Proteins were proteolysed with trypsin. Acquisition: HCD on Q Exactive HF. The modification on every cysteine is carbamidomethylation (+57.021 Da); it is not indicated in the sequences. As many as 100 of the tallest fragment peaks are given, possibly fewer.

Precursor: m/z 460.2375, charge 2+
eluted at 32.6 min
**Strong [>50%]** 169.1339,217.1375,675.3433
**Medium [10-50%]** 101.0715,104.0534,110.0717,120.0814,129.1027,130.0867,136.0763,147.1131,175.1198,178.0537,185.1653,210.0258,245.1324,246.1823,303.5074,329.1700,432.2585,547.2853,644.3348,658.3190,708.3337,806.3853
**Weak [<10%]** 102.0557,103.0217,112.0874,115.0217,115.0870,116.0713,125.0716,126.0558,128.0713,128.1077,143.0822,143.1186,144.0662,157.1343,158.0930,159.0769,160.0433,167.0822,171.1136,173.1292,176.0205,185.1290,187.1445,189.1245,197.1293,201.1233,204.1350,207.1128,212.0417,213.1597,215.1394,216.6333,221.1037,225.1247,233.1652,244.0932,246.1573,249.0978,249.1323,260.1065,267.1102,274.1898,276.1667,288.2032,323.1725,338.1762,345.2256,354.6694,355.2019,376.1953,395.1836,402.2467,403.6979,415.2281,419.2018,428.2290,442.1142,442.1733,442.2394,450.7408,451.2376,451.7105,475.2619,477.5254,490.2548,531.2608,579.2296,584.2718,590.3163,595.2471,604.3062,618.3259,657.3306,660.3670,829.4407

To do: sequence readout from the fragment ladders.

The neutral mass of the precursor (m/z 460.2375, 2+) is 918.460 Da.

y series read C-terminus first; origin at water plus a proton (19.018):
y1 175.1198: +156.1020 = R
y2 288.2032: +113.0834 = L/I
y3 345.2256: +57.0224 = G
y4 432.2585: +87.0329 = S
y5 547.2853: +115.0268 = D
y6 675.3433: +128.0580 = Q
y7 806.3853: +131.0420 = M
Going from the last y ion to the whole peptide (MH+): 113.08 = L/I

The matched peptide reads LMQDSGLR and has a calculated mass of 918.459 Da. Telling L from I takes more than these masses.

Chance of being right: 0.99
Ion assignments: 101.0715 = imm(Q), 104.0534 = imm(M), 112.0874 = imm(R-17), 143.1186 = int(GL-28), 158.0930 = y1-17, 171.1136 = int(GL), 175.1198 = y1, 216.6333 = y4^2, 217.1375 = a2, 244.0932 = int(QD), 245.1324 = b2, 260.1065 = int(MQ), 288.2032 = y2, 329.1700 = y6-18^2, 338.1762 = y6^2, 345.2256 = y3, 395.1836 = y7-17^2, 403.6979 = y7^2, 415.2281 = y4-17, 432.2585 = y4, 451.2376 = parent-18^2, 547.2853 = y5, 657.3306 = y6-18, 658.3190 = y6-17, 675.3433 = y6, 806.3853 = y7